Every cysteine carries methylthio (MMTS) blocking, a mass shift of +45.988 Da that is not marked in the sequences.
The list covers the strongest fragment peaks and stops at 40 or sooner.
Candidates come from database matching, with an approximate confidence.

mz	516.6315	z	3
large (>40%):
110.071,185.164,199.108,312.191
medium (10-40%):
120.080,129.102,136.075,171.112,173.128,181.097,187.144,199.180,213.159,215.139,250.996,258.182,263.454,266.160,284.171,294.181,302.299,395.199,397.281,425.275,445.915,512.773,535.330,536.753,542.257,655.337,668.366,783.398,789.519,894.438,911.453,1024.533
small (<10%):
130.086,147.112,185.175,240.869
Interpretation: VLPTILQQIEEHK
How sure: 0.99
PTMs: none
Mass error: +0.5 ppm
Backbone bonds with an ion: 8 of 12
Protein match: LOW QUALITY PROTEIN: microtubule-actin cross-linking factor 1, isoforms 1/2/3/5 (LOC103512109, A0A3Q0J321)
Location: 7004-7016
Taxon: Diaphorina citri
Fragment ions: y(1) at 147.112, y(2) at 284.171, y(4) at 542.257, y(5) at 655.337, y(6) at 783.398, y(7) at 911.453, y(8) at 1024.533, y(8)(2+) at 512.773, y(11)(2+) at 668.366, y(11)(3+) at 445.915, b(2) at 213.159, y(1)-H2O at 129.102, y(1)-NH3 at 130.086, y(2)-H2O at 266.160, y(3)-H2O at 395.199, y(7)-NH3 at 894.438, a(2) at 185.164, PT-CO internal at 171.112, PT-H2O internal at 181.097, TI-CO internal at 187.144, PT internal at 199.108, TI internal at 215.139, LPT-H2O internal at 294.181, LPT internal at 312.191, LPTI internal at 425.275, Imm-H at 110.071

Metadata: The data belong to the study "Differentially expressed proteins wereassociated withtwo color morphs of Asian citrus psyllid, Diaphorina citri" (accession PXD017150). The sample material stems from Diaphorina citri. Proteins were subjected to digestion with trypsin. The spectra were recorded on Q Exactive.